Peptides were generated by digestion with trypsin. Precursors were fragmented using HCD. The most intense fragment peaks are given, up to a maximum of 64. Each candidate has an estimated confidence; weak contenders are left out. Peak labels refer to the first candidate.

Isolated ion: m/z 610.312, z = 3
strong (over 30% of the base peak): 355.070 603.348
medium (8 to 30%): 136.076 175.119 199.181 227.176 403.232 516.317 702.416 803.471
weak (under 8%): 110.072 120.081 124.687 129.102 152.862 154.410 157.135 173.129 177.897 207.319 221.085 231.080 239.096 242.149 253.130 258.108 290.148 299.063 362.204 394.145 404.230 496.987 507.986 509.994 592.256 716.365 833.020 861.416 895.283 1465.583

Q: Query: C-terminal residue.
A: R, that is, arginine.

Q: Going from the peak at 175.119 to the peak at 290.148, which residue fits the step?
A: The peaks are 115.029 apart, matching aspartate (D) with residue mass 115.027.

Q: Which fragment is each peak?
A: {"y1": 175.12, "y2": 290.15, "y3": 403.23, "y4": 516.32, "y5": 603.35, "y6": 702.42, "y7": 803.47, "b2": 227.18, "b6": 716.37, "b7-H2O": 861.42, "a2": 199.18, "int LQ": 242.15, "int QE": 258.11, "imm. Y": 136.08}

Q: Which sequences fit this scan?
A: LLQETMYM(+15.99)TVSIIDR
How sure: 0.95

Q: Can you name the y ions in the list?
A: y1, y2, y3, y4, y5, y6 and y7.

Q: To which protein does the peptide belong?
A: G2/mitotic-specific cyclin-B1 (CCNB1, P14635), residues 218 to 232.

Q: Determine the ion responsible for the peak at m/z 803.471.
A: m/z 803.471 is due to y7, that is, the last 7 residues (TVSIIDR), charge 1+.

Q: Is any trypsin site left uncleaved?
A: No site was missed.